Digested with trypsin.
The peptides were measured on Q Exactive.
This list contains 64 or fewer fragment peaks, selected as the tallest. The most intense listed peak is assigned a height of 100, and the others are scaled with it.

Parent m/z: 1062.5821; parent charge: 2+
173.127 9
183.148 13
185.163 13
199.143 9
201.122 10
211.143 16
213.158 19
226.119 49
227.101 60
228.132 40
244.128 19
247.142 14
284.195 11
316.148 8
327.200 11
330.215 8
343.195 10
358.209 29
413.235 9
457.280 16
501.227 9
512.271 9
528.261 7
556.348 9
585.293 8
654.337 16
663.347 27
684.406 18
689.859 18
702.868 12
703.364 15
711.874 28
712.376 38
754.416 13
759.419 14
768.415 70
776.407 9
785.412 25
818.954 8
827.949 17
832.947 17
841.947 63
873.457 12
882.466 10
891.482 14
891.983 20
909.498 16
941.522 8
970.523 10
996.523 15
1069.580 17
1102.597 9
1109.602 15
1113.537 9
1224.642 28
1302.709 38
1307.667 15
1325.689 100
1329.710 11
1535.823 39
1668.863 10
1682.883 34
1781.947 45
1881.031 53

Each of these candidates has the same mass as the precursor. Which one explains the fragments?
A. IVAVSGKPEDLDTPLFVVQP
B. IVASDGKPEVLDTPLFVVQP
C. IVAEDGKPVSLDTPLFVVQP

Which one? C, IVAEDGKPVSLDTPLFVVQP.

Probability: 99%
Fragment ions:
- b13, 1325.689
- b15++, 768.415
- b16++, 841.947
- y2-NH3, 227.101
- b18, 1881.031
- y2-H2O, 226.119
- b17, 1781.947
- int. VQ, 228.132
- b15, 1535.823
- b14++ isotope, 712.376
- b16, 1682.883
- int. PLF, 358.209
- b12, 1224.642
- b14++, 711.874
- b13++, 663.347
- b17++ isotope, 891.983
- b2, 213.158
- y2, 244.128
- int. PLFVVQ, 684.406
- b16-H2O++, 832.947
- int. PL, 211.143
- int. PLFV, 457.280
- b13-H2O++, 654.337
- b9, 909.498
- b13-H2O, 1307.667
- b14-NH3++, 703.364
- b10, 996.523
- b11, 1109.602
- b17++, 891.482
- int. FV, 247.142
- int. PL-CO, 183.148
- a2, 185.163
- b14-H2O++, 702.868
- b3, 284.195
- int. VVQ, 327.200
- int. SL, 201.122
- y3, 343.195
- b4, 413.235
- int. PVSLD, 512.271
- int. PLFVV, 556.348
- int. SL-CO, 173.127
- int. VV, 199.143
- int. SLD, 316.148
- b5, 528.261